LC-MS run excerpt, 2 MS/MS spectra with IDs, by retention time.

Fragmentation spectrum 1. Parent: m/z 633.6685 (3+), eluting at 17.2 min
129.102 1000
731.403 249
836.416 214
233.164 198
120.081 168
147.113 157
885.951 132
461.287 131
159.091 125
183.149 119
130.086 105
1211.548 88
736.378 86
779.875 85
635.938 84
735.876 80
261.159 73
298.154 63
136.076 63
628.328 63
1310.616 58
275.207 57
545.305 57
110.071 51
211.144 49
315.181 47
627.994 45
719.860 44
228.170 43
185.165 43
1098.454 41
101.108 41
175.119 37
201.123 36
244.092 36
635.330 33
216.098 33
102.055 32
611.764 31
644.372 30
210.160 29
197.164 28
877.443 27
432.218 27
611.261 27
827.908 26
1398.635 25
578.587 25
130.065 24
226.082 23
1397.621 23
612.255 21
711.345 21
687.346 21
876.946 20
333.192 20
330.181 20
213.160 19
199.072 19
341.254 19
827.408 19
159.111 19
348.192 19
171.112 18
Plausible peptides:
  KVISYWRNEFDWKK	fairly confident
Modifications: none
Calculated monoisotopic mass: 1897.9839 Da
Precursor mass error: -0.1 ppm
Protein: Epoxide hydrolase 1 (EPHX1, P07099)
Measured neutral mass: 1897.984 Da
Fragment assignments: 129.102 [y1-H2O]; 836.416 [y12(2+)]; 120.081 [immonium F]; 147.113 [y1]; 885.951 [y13(2+)]; 461.287 [y3]; 159.091 [immonium W]; 130.086 [y1-NH3]; 779.875 [y11(2+)]; 136.076 [immonium Y]; 628.328 [p-NH3(3+) isotope]; 275.207 [y2]; 211.144 [b2-NH3]; 627.994 [p-NH3(3+)]; 719.860 [b11(2+)]; 228.170 [b2]; 101.108 [a1]; 102.055 [immonium E]; 210.160 [b2-H2O]; 877.443 [y13-NH3(2+)]; 827.908 [y12-NH3(2+)]; 711.345 [b11-NH3(2+)]; 876.946 [b13(2+)]; 341.254 [b3]; 827.408 [y12-H2O(2+)]

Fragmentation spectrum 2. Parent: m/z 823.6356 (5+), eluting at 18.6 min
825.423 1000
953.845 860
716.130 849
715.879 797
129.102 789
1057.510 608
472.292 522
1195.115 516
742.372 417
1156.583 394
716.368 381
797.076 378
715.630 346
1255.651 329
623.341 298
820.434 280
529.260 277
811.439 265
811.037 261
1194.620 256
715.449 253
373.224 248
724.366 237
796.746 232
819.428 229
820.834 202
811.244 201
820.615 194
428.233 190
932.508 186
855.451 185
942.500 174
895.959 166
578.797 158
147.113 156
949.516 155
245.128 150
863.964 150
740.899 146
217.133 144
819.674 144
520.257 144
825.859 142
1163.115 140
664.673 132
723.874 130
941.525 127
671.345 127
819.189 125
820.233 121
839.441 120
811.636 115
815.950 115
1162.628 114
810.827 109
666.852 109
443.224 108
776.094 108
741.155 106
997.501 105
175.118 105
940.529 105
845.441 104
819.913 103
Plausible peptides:
  KAQDEGLLSDVVPFKVPGKDTVTKDNGIRPSSLEQM(+15.99)AK	fairly confident
Modifications: oxidation on M36
Calculated monoisotopic mass: 4113.1416 Da
Precursor mass error: +0.0 ppm
Protein: Trifunctional enzyme subunit beta, mitochondrial (HADHB, P55084)
Measured neutral mass: 4113.142 Da
Fragment assignments: 953.845 [y26(3+)]; 129.102 [y1-H2O]; 1057.510 [b10]; 472.292 [int(VPFK)]; 1195.115 [y22(2+) isotope]; 742.372 [b7]; 1156.583 [b11]; 797.076 [y22(3+) isotope]; 1255.651 [b12]; 820.434 [p-NH3(5+) isotope]; 529.260 [b10(2+)]; 1194.620 [y22(2+)]; 373.224 [int(PFK)]; 724.366 [b7-H2O]; 796.746 [y22(3+)]; 428.233 [b8(2+)]; 932.508 [b18-NH3(2+)]; 855.451 [b8]; 942.500 [b9]; 895.959 [y16(2+)]; 578.797 [b11(2+)]; 147.113 [y1]; 863.964 [b16(2+)]; 520.257 [b10-H2O(2+)]; 723.874 [y13(2+)]; 820.233 [p-NH3(5+)]; 1162.628 [b22(2+)]; 666.852 [y12(2+)]; 443.224 [b4]; 845.441 [y15(2+)]

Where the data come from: The sample derives from Homo sapiens. Digested with trypsin. Fragmentation used: HCD.